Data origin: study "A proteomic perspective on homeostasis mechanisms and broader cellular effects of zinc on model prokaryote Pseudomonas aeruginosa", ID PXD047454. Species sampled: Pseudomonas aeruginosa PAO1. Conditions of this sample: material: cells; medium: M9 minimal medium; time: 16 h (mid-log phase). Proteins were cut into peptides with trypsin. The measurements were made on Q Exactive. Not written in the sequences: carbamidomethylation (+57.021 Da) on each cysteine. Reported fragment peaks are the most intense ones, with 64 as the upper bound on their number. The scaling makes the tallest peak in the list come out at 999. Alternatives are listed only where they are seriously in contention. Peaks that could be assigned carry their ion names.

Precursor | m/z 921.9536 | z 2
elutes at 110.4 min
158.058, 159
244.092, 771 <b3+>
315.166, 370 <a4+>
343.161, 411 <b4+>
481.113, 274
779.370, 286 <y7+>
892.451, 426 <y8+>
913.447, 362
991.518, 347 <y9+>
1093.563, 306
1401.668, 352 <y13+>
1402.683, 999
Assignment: AGDVVGDHTVLFAAEGER
Estimated confidence: good
Monoisotopic mass: 1841.8908 Da
Taxon: Pseudomonas aeruginosa
Observed mass: 1841.893 Da
Order not fixed by the main ion series: A1-D3, G6-T9, F12-R18